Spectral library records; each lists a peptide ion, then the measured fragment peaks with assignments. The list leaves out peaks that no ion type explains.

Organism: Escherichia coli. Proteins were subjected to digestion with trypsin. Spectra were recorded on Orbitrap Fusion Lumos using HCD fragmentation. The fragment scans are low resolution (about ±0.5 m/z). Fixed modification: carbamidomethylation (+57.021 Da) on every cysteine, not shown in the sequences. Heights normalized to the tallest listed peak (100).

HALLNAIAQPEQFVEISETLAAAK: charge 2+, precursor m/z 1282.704
(120.15, 19.5) imm. F
(129.21, 47.7) y1-H2O
(147.17, 21.8) y1
(181.23, 24.7) a2
(200.14, 19.1) y2-H2O
(209.15, 100.0) b2
(218.27, 19.3) y2
(289.28, 22.2) y3
(304.18, 68.7) b3-H2O
(322.24, 74.7) b3
(360.25, 27.1) y4
(435.32, 32.9) b4
(473.22, 21.1) y5
(532.33, 17.8) b5-NH3
(549.37, 34.4) b5
(574.34, 27.3) y6
(592.41, 28.4) a6
(603.38, 31.0) b6-NH3
(620.42, 79.8) b6
(621.41, 21.5) b6+i
(705.48, 37.5) a7
(716.42, 17.3) b7-NH3
(717.56, 27.5) b13²⁺
(733.48, 63.5) b7
(790.49, 30.8) y8
(804.52, 39.4) b8
(932.63, 60.9) b9
(933.59, 23.5) b9+i
(1032.65, 17.4) y10
Estimated probability: 0.90

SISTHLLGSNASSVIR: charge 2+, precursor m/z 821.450
(157.10, 13.7) y1-H2O
(173.17, 30.7) a2
(175.14, 26.5) y1
(201.18, 20.5) b2
(270.14, 8.7) b3-H2O
(271.25, 11.7) y2-NH3
(288.27, 11.2) y2 or b3
(371.21, 8.7) b4-H2O
(498.33, 32.4) a5
(508.25, 23.1) b5-H2O
(526.33, 31.8) b5
(611.38, 16.4) a6
(621.33, 13.1) b6-H2O
(627.50, 16.4) y12²⁺
(639.38, 18.9) b6
(746.43, 10.5) y7
(812.62, 54.7) p-H2O²⁺
(833.52, 13.8) y8
(890.53, 75.4) y9
(891.50, 22.7) y9+i
(1003.60, 100.0) y10
(1004.64, 40.0) y10+i
(1116.70, 59.1) y11
(1117.70, 25.9) y11+i
(1253.79, 17.0) y12
(1254.91, 8.9) y12+i
Estimated probability: 0.99